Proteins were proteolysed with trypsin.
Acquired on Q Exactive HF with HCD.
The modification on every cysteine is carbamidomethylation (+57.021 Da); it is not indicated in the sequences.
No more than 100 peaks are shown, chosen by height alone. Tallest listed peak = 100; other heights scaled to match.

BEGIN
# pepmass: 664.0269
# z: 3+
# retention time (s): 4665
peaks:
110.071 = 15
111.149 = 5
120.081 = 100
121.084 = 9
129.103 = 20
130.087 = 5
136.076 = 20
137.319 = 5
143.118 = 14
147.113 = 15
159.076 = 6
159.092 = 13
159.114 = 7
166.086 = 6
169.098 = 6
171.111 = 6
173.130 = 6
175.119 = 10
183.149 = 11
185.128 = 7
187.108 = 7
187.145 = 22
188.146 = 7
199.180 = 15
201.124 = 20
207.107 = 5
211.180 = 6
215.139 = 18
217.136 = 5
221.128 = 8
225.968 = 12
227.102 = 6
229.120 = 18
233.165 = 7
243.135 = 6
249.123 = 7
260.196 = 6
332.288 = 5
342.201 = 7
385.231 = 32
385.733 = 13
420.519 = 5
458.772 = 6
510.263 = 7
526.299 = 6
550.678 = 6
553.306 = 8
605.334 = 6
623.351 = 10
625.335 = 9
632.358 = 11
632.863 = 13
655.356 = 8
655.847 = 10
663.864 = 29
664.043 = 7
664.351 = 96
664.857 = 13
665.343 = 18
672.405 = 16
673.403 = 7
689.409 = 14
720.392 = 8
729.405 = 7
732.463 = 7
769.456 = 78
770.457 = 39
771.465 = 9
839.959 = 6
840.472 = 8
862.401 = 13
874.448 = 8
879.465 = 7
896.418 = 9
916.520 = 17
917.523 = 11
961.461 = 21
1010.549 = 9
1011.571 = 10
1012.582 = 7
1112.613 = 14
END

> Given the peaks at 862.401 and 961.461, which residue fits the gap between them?
The gap is 99.060, which matches valine (V), residue mass 99.068.

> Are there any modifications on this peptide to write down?
No, none to report.

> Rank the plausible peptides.
1. LDVNSFDAVIFPGGQGIIK | confident, 99%

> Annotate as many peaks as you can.
120.081 is immonium F, 121.084 is immonium F M+1, 129.103 is y1-H2O, 130.087 is y1-NH3, 143.118 is internal AV-CO, 147.113 is y1, 171.111 is internal AV, 187.145 is y3++, 201.124 is a2, 229.120 is b2, 260.196 is y2, 385.231 is y8++, 385.733 is y8++ M+1, 458.772 is y9++, 672.405 is y7, 673.403 is y7 M+1, 769.456 is y8, 770.457 is y8 M+1, 771.465 is y8 M+2, 862.401 is b8, 916.520 is y9, 917.523 is y9 M+1, 961.461 is b9

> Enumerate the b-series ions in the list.
b2, b8 and b9.

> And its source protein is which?
Glutamine amidotransferase class 1 domain containing 3, like (gatd3l, A0A8D2ZX99), residues 119 to 137; number of other genes with the same peptide: 2.

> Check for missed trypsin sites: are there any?
The peptide contains none.